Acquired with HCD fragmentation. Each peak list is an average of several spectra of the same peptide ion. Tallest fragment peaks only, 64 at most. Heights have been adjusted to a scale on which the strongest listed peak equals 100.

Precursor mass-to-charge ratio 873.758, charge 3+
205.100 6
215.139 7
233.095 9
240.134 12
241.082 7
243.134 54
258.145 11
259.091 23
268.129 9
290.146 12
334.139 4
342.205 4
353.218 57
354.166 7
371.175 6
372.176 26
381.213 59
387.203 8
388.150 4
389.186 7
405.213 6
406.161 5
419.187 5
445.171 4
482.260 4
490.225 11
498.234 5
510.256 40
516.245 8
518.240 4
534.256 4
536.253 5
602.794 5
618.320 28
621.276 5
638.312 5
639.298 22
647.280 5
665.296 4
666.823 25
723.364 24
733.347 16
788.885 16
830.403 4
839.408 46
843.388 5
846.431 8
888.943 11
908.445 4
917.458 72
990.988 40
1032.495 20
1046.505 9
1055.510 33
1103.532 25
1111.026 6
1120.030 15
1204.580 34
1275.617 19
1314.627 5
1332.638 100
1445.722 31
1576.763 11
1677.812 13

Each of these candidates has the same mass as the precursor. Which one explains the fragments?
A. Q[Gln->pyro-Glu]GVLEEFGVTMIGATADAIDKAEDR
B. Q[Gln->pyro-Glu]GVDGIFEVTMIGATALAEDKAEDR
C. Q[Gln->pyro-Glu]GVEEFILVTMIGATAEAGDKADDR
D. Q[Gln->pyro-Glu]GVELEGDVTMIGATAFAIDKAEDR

Q[Gln->pyro-Glu]GVLEEFGVTMIGATADAIDKAEDR, labeled A. Ion types: b and y; matched: 29 for A, 8 for B, 3 for C and 12 for D.

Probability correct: 99%
Peak assignments:
205.100	internal FG
215.139	internal LE-CO
233.095	internal TM
240.134	a3+
241.082	internal EE-H2O
243.134	internal LE
258.145	internal GVT
259.091	internal EE
268.129	b3+
290.146	y2+
334.139	internal EFG
342.205	internal VLE
353.218	a4+
354.166	internal LEE-H2O
372.176	internal LEE
381.213	b4+
388.150	internal EEF-H2O
389.186	internal GVTM
405.213	internal FGVT
406.161	internal EEF
419.187	y3+
482.260	a5+
490.225	y4+
510.256	b5+
602.794	y11++
618.320	y5+
638.312	y12++
639.298	b6+
666.823	y13++
723.364	y14++
733.347	y6+
788.885	y15++
830.403	y16-H2O++
839.408	y16++
843.388	b8+
846.431	y7+
888.943	y17++
908.445	y18-H2O++
990.988	y19++
1032.495	y9+
1046.505	y20-H2O++
1055.510	y20++
1103.532	y10+
1111.026	y21-H2O++
1120.030	y21++
1204.580	y11+
1275.617	y12+
1314.627	y13-H2O+
1332.638	y13+
1445.722	y14+
1576.763	y15+
1677.812	y16+